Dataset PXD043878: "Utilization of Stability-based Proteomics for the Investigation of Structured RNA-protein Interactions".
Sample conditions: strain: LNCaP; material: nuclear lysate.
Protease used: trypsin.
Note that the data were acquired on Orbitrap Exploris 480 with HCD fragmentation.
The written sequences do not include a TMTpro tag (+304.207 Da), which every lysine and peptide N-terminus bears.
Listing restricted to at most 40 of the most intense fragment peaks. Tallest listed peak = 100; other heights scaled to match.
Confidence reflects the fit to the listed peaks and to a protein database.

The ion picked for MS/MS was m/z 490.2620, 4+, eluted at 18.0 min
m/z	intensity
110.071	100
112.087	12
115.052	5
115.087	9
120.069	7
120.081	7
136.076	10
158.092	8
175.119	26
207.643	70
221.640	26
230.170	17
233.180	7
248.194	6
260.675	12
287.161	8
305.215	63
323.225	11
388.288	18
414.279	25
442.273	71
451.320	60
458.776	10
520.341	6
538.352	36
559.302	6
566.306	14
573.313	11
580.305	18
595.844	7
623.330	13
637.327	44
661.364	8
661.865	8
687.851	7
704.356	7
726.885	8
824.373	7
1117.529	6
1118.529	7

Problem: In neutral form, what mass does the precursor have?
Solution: 1957.019 Da, the result of (m/z minus 1.00728) times 4.

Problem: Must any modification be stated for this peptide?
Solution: Yes - oxidation on M9.

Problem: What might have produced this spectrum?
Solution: HMMIRGENM[+15.9949]SK
Est. probability: 0.99
Not ruled out: none

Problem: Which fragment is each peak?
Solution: imm. H (110.071); imm. R-NH3 (112.087); b1^2 (221.640); y2-H2O^2 (260.675); b2^2 (287.161); tag ion (305.215); a1 (414.279); b1 (442.273); y1 (451.320); y2-H2O (520.341); y2 (538.352); b2 (573.313); b7^2 (580.305); b8^2 (637.327); b3 (704.356)

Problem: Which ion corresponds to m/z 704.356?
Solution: The peak at m/z 704.356 belongs to b3, i.e. the first 3 residues (HMM), charge 1+.